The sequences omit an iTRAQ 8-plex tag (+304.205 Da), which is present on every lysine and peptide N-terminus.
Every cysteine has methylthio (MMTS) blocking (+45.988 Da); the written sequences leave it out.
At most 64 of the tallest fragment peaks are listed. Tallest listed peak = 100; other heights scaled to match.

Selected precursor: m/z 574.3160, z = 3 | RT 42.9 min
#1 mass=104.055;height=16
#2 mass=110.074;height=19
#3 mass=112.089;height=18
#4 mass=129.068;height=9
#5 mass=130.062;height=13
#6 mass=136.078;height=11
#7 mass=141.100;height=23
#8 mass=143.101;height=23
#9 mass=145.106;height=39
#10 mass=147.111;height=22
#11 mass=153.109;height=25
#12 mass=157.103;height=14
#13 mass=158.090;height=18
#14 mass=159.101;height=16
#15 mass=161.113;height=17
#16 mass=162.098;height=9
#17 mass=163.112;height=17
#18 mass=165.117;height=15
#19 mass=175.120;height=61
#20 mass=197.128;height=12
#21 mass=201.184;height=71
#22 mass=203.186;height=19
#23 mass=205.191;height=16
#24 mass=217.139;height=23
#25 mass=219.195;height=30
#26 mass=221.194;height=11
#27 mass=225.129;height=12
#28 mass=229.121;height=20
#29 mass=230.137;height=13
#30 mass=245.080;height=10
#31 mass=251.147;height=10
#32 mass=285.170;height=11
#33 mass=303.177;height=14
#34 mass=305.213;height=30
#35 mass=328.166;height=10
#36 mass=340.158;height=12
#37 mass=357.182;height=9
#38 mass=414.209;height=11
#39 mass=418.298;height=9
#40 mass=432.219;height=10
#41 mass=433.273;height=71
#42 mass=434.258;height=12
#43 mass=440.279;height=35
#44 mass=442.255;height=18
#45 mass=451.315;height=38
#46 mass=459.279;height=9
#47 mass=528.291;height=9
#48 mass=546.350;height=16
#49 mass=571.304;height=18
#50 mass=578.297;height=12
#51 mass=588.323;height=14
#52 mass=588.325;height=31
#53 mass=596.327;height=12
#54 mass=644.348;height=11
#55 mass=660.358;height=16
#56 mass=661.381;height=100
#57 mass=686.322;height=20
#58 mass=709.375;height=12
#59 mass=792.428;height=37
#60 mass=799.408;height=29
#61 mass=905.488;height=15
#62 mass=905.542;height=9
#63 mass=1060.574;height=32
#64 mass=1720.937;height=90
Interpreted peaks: 175.120 y1 | 459.279 y3 | 588.323 y4 | 1060.574 y8 | 433.273 b1 | 546.350 b2 | 661.381 b3 | 792.428 b4 | 158.090 y1-NH3 | 442.255 y3-NH3 | 571.304 y4-NH3 | 686.322 y5-NH3 | 799.408 y6-NH3 | 644.348 b3-NH3 | 1720.937 p | 414.209 internal EQR | 104.055 imm. M | 305.213 tag ion
Call: QLDMILDEQRR
P(correct): 0.99
Modifications: only the fixed ones | Molecular formula: C65[13C]7H125N22[15N]O23S | Monoisotopic mass: 1719.9245 Da | Matched intensity: 42% | Bond coverage: 7 of 10 | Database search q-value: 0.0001 | Protein's organism: Homo sapiens | Neutral mass: 1719.926 Da

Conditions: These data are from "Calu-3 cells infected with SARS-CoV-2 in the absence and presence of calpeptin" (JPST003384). The sample was prepared from Homo sapiens. Conditions of this sample: strain: Calu-3; material: cells. The digesting enzyme was trypsin. The spectra were recorded on TripleTOF 5600.